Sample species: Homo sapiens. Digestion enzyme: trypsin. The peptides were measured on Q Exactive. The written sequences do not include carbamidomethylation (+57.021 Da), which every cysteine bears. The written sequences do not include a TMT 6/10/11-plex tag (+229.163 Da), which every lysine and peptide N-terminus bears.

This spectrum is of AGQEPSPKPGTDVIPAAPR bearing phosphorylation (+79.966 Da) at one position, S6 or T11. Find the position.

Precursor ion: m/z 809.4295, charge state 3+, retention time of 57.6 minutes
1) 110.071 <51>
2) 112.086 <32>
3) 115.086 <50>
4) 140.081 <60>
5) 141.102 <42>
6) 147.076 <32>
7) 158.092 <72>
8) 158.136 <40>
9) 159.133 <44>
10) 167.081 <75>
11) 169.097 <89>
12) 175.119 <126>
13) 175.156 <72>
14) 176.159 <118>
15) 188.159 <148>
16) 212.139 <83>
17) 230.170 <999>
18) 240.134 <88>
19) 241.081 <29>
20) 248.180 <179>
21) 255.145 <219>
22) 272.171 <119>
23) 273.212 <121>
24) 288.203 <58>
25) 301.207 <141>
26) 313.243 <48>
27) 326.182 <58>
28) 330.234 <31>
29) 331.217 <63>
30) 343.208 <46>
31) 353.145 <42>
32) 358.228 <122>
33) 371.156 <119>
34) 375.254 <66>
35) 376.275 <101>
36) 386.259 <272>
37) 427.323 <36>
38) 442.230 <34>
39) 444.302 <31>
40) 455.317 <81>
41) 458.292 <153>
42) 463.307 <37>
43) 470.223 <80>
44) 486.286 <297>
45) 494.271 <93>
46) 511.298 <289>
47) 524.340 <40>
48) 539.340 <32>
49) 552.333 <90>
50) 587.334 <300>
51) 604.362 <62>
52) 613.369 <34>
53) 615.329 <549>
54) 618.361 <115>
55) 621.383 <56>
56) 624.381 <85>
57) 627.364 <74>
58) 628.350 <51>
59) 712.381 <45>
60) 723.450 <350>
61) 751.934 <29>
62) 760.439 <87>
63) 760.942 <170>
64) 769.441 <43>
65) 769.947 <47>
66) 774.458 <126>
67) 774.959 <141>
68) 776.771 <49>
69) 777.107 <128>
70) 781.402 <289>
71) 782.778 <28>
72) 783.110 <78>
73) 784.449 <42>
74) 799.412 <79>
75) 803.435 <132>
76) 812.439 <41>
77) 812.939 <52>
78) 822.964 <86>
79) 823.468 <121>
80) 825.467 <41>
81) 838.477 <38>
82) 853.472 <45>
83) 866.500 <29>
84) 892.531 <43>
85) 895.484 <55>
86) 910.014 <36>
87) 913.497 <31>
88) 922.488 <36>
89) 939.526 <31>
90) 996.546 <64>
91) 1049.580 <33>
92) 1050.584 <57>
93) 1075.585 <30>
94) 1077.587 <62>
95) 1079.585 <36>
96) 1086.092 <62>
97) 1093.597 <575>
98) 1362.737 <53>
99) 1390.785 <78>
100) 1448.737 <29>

Site: S6. Peptide: AGQEPS[Phospho]PKPGTDVIPAAPR. The evidence from y13 2+ at 774.458, y10 at 996.546 and y11 at 1093.597 fits S6 and not T11.

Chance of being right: 99%
Peak labels: 230.170 [intact tag], 1093.597 [y11], 615.329 [b4], 723.450 [y7], 587.334 [a4], 486.286 [b3], 511.298 [y5], 781.402 [b6-H3PO4], 255.145 [y2-NH3], 458.292 [a3], 774.959 [y13 2+ isotope], 301.207 [b1], 803.435 [prec-H2O 3+], 777.107 [prec-H3PO4 3+ isotope], 175.119 [y1], 774.458 [y13 2+], 358.228 [b2], 273.212 [a1], 371.156 [internal PGTD], 272.171 [y2], 618.361 [b8-H3PO4 2+], 494.271 [y5-NH3], 169.097 [internal PA], 240.134 [internal PAA], 624.381 [y6], 455.317 [internal PK], 470.223 [internal PGTDV], 158.092 [y1-NH3], 996.546 [y10], 326.182 [y3-NH3], 776.771 [prec-H3PO4 3+], 343.208 [y3], 712.381 [b5], 141.102 [internal PA-CO], 825.467 [internal PKPGTD], 838.477 [y8], 427.323 [internal PK-CO], 112.086 [immonium R-NH3], 939.526 [y9], 330.234 [a2], 1075.585 [y11-H2O]